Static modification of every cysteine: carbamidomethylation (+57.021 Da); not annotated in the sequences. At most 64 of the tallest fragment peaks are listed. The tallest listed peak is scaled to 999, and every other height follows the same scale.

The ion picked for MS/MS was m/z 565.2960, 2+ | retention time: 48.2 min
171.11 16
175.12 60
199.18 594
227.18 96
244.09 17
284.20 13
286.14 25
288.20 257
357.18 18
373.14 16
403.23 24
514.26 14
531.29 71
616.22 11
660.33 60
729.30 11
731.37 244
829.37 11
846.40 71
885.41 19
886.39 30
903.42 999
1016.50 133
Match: IIGDAEQDLR
P(correct): 0.99
PTMs: none
Molecular formula: C47H80N14O18
Calculated monoisotopic mass: 1128.5775 Da
Precursor mass error: -0.0 ppm
Backbone bonds with an ion: 9 of 9
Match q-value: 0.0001
Protein match: Phosphoserine aminotransferase (serC, A0A857DEW4)
Residues whose order the peaks leave open: none
Ion assignments:
171.11 16 int. IG
175.12 60 y1
199.18 594 a2
227.18 96 b2
244.09 17 int. QD
284.20 13 b3
286.14 25 int. IGD
288.20 257 y2
357.18 18 int. QDL
373.14 16 int. EQD
403.23 24 y3
514.26 14 y4-NH3
531.29 71 y4
616.22 11 ?
660.33 60 y5
729.30 11 ?
731.37 244 y6
829.37 11 y7-NH3
846.40 71 y7
885.41 19 y8-H2O
886.39 30 y8-NH3
903.42 999 y8
1016.50 133 y9

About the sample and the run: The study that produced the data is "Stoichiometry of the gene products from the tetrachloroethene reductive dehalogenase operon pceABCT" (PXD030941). The analysed material came from Dehalobacter restrictus. Proteins were proteolysed with trypsin. Spectra from Orbitrap Exploris 480, fragmentation method HCD.